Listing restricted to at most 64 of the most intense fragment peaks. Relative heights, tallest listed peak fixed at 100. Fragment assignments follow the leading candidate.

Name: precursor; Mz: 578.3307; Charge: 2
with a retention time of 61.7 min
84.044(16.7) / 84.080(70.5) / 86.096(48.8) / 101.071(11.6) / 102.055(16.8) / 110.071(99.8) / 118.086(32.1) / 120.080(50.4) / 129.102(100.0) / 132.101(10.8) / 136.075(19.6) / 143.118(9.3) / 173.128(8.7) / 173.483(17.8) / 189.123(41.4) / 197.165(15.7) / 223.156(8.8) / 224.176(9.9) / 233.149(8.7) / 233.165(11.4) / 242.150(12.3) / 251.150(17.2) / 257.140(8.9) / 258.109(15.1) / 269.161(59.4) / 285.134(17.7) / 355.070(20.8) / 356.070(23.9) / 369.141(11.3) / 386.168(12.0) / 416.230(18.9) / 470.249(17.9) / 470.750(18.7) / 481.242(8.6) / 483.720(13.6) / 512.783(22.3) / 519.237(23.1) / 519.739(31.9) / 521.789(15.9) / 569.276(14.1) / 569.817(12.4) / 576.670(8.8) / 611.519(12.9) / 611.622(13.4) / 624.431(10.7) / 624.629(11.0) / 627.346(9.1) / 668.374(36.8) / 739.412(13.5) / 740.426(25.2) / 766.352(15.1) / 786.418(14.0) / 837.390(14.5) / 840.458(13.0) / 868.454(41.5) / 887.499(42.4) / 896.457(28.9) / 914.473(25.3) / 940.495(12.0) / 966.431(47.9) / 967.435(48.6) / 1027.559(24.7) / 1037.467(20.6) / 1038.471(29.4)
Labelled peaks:
132.101	y1 +L
269.161	y2 +H
416.230	y3 +F
786.418	y6 +EQI
914.473	y7 +Q
1027.559	y8 +L
627.346	b5
740.426	b6 +I
887.499	b7 +F
512.783	b8^2+ +H
251.150	y2-H2O
896.457	y7-H2O
224.176	b2-H2O
569.817	precursor-NH3^2+
386.168	int. QEQ
84.044	E-H2O immonium
84.080	K-NH3 immonium
86.096	L/I immonium
101.071	Q immonium
102.055	E immonium
110.071	H immonium
120.080	F immonium
Peptide call: KLQEQIFHL
Match probability: 0.99
Molecular formula: C54H86N14O14; Precursor error: +1.8 ppm; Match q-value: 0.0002; Protein: E3 ubiquitin-protein ligase Jade-2 (JADE2, Q9NQC1); Protein's organism: Homo sapiens

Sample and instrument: In terms of species, the sample is from Homo sapiens. Sample details: run type: fraction series; strain: SK-N-MC expressing HLA-A*02:01; material: cells; health: Ewing sarcoma; treatment: interferon gamma; dose: 100 IU/mL; time: 24 h; extract: HLA class I peptides (bb7.2 immunoprecipitation); fraction: 6. The peptides under study were measured in the absence of a protease digestion step. Recorded with HCD fragmentation (instrument: Orbitrap Fusion).